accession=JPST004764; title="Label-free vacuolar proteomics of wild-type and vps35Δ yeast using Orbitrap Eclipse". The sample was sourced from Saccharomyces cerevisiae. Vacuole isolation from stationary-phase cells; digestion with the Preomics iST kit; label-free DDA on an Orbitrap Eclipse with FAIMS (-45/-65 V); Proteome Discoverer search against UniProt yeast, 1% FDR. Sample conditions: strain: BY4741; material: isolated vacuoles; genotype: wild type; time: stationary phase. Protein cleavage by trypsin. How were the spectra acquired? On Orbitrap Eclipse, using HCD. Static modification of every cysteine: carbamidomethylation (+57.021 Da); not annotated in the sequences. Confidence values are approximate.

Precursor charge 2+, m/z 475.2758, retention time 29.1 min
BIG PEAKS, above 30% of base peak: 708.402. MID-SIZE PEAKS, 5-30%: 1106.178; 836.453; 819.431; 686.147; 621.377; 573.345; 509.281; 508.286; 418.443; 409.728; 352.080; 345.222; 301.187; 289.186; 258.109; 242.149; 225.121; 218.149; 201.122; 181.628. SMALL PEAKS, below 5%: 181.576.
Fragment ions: 345.22 is y3 +IGR; 508.29 is y4 +Y; 621.38 is y5 +L; 708.40 is y6 +S; 836.45 is y7 +Q; 242.15 is b2 +LQ; 819.43 is y7-NH3; 409.73 is y7-H2O²⁺; 225.12 is b2-NH3; 301.19 is a3; 201.12 is int SL
Sequence: LQSLYIGR, probability 0.99
Modifications: none; Elemental formula: C43H72N12O12; Theoretical neutral mass: 948.5393 Da; Mass error: -2.3 ppm; Explained intensity: 75%; Source protein: Restriction of telomere capping protein 5 (RTC5, Q12108); Location: 312-319; Taxon: Saccharomyces cerevisiae; Precursor neutral mass: 948.537 Da